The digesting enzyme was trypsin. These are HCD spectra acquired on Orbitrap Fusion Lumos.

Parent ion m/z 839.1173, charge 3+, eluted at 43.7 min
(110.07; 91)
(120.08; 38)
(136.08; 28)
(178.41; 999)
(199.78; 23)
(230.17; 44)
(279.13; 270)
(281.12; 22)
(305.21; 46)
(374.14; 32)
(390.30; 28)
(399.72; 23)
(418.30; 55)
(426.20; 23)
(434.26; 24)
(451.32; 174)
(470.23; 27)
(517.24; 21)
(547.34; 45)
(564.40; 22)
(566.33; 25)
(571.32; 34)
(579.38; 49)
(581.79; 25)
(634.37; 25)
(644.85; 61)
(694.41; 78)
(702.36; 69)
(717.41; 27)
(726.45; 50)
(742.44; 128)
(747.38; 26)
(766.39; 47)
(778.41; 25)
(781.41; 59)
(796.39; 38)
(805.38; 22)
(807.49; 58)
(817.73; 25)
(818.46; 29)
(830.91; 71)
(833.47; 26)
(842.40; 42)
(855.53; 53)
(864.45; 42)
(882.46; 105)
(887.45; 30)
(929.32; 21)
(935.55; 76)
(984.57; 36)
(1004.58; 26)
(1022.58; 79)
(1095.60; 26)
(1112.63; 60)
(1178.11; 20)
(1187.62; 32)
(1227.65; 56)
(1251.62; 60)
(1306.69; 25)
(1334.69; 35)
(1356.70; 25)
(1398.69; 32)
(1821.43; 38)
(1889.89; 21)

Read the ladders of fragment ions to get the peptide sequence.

With a charge of 3+, the precursor at m/z 839.1173 amounts to 2514.330 Da as a neutral molecule.

y series from the C-terminal end, starting value H2O + H+ (19.018):
y1 451.32: +432.30 = K(+304.21)
y2 579.38: +128.06 = Q
y3 742.44: +163.06 = Y
y4 855.53: +113.09 = L/I
y5 984.57: +129.04 = E
y6 1112.63: +128.06 = Q
y7 1227.65: +115.02 = tentatively D
y8 1356.70: +129.05 = E
MH+ exceeds the last y ion by 1158.64, corresponding to an unresolved gap

Starting from a proton (1.007), the b series reads from the N-terminus:
b1 418.30: +417.29 = L/I with the terminal +304.21
b2 547.34: +129.04 = E
b3 694.41: +147.07 = F
b4 807.49: +113.08 = L/I
b5 935.55: +128.06 = Q
b6 1022.58: +87.03 = S

The complement of y 1356.70 lies 137.06 from b 1022.58: H

So far the sequence reads [TMTpro]-LEFLQSHE<115.02>QELYQK[TMTpro], with masses in place of the unread parts. L is written for L/I.

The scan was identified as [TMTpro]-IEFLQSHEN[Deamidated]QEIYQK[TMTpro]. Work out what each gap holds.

- N[Deamidated]: calculated 115.027, observed 115.02
Calculated mass 2514.325 Da; observed 2514.330 Da.

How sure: 0.99
Peak assignments: 451.32 = y1 | 579.38 = y2 | 742.44 = y3 | 855.53 = y4 | 984.57 = y5 | 1112.63 = y6 | 1227.65 = y7 | 1356.70 = y8 | 747.38 = y9++ | 418.30 = b1 | 547.34 = b2 | 694.41 = b3 | 807.49 = b4 | 935.55 = b5 | 1022.58 = b6 | 644.85 = b8++ | 702.36 = b9++ | 766.39 = b10++ | 830.91 = b11++ | 887.45 = b12++ | 1095.60 = y6-NH3 | 1004.58 = b6-H2O | 571.32 = b7-H2O++ | 390.30 = a1 | 110.07 = Imm-H | 120.08 = Imm-F | 136.08 = Imm-Y | 305.21 = cleaved tag